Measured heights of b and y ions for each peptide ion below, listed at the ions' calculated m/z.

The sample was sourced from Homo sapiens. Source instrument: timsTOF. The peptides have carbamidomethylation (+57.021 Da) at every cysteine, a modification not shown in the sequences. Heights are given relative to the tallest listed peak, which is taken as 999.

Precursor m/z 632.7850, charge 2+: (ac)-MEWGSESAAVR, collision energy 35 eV
303.101	51	b2
345.224	128	y3
416.262	61	y4
489.180	86	b3
503.294	213	y5
546.202	95	b4
632.336	155	y6
633.234	132	b5
719.368	999	y7
776.390	847	y8
962.469	325	y9
1091.512	73	y10

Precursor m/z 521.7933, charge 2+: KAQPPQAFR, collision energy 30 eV
328.198	184	b3
393.224	76	y3
521.283	101	y4
522.303	251	b5
618.336	162	y5
715.389	999	y6
721.399	112	b7
843.447	209	y7
868.468	70	b8
914.484	96	y8

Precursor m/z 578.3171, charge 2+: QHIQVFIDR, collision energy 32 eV
290.146	220	y2
379.209	344	b3
507.267	469	b4
550.298	344	y4
649.367	369	y5
777.425	887	y6
890.509	999	y7
1027.568	390	y8

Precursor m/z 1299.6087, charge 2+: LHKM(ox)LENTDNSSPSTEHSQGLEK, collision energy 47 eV
882.450	624	b7
927.453	406	y8
1212.568	512	b10
1212.585	431	y11
1299.600	999	b11
1299.618	867	y12

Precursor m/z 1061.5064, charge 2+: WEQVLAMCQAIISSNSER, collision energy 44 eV
444.188	343	b3
505.237	656	y4
543.256	421	b4
656.340	445	b5
679.301	632	y6
727.377	273	b6
792.385	468	y7
858.418	999	b7
905.469	593	y8
976.506	211	y9
1104.564	367	y10
1146.507	390	b9
1264.595	343	y11
1330.628	304	b11
1395.635	304	y12
1443.712	359	b12

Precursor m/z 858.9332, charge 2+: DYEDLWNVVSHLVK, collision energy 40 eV
246.181	297	y2
279.098	405	b2
359.265	372	y3
408.140	344	b3
496.324	288	y4
523.167	335	b4
583.356	382	y5
636.251	297	b5
682.425	999	y6
781.493	368	y7
822.330	358	b6
895.536	198	y8
936.373	203	b7
1035.442	335	b8
1081.615	335	y9
1134.510	198	b9
1194.699	306	y10
1221.542	396	b10
1309.726	189	y11
1438.769	207	y12
1471.685	184	b12
1570.754	127	b13

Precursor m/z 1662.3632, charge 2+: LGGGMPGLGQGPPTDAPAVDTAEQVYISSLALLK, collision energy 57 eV
444.318	999	y4
868.435	416	b10
1007.614	642	y9
1335.636	678	b15
1363.783	619	y12
1406.673	583	b16

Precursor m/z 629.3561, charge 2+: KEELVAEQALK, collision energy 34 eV
258.145	407	b2
260.197	374	y2
331.234	419	y3
387.187	230	b3
459.293	974	y4
500.271	432	b4
588.335	230	y5
599.340	999	b5
659.372	641	y6
670.377	358	b6
758.441	460	y7
799.420	765	b7
871.525	510	y8
927.478	312	b8
998.515	444	b9
1000.567	703	y9
1111.599	341	b10
1129.610	329	y10

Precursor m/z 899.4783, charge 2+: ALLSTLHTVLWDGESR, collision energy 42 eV
385.245	744	b4
448.215	977	y4
563.242	389	y5
599.376	810	b6
736.435	955	b7
749.321	999	y6
837.483	855	b8
862.405	721	y7
936.551	377	b9
961.474	389	y8
1049.635	322	b10
1062.521	644	y9
1199.580	500	y10
1312.664	644	y11
1350.742	999	b12

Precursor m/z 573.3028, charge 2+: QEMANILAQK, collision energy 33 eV
346.208	999	y3
389.149	720	b3
459.293	801	y4
572.377	627	y5
686.420	558	y6
757.457	941	y7
888.497	534	y8
1017.540	848	y9

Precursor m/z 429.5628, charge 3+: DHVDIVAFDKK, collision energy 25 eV
253.093	999	b2
269.155	952	y4++
275.208	755	y2
352.162	952	b3
390.235	708	y3
467.188	637	b4
537.303	621	y4
580.273	732	b5
608.340	275	y5
679.341	433	b6
707.409	362	y6

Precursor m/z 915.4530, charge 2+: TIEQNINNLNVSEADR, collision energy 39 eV
290.146	999	y2
344.182	463	b3
361.183	635	y3
472.240	231	b4
490.226	276	y4
577.258	645	y5
586.283	384	b5
676.326	532	y6
699.367	354	b6
790.369	344	y7
813.410	295	b7
903.453	399	y8
927.453	340	b8
1017.496	266	y9
1040.537	699	b9
1131.539	241	y10
1154.580	251	b10
1244.623	295	y11
1253.648	310	b11
1340.680	251	b12
1358.666	192	y12
1469.723	350	b13
1615.767	359	y14